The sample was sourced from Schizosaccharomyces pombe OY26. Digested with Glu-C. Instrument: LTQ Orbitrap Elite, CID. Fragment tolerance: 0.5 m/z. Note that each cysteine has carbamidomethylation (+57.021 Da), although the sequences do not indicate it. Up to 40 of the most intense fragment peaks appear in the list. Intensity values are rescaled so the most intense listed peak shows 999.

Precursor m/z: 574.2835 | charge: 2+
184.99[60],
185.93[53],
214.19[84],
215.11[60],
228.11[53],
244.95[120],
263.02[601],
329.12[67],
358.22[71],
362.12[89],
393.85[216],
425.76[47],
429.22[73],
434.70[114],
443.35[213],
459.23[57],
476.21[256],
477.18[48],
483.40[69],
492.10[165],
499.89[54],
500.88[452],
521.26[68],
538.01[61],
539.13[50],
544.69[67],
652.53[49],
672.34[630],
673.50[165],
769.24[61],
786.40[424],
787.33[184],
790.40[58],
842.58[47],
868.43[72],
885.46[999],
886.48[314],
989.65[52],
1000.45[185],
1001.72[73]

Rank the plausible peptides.
ASAKTNVNVDE (99%)

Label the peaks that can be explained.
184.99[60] n/a,
185.93[53] n/a,
214.19[84] n/a,
215.11[60] n/a,
228.11[53] n/a,
244.95[120] n/a,
263.02[601] y2,
329.12[67] n/a,
358.22[71] b4,
362.12[89] y3,
393.85[216] b8 2+,
425.76[47] n/a,
429.22[73] n/a,
434.70[114] n/a,
443.35[213] b9 2+,
459.23[57] b5,
476.21[256] y4,
477.18[48] y4 iso1,
483.40[69] n/a,
492.10[165] n/a,
499.89[54] n/a,
500.88[452] b10 2+,
521.26[68] n/a,
538.01[61] n/a,
539.13[50] n/a,
544.69[67] n/a,
652.53[49] n/a,
672.34[630] b7,
673.50[165] b7 iso1,
769.24[61] n/a,
786.40[424] b8,
787.33[184] b8 iso1,
790.40[58] y7,
842.58[47] n/a,
868.43[72] b9-NH3,
885.46[999] b9,
886.48[314] b9 iso1,
989.65[52] n/a,
1000.45[185] b10,
1001.72[73] n/a

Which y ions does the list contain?
y2, y3, y4 and y7.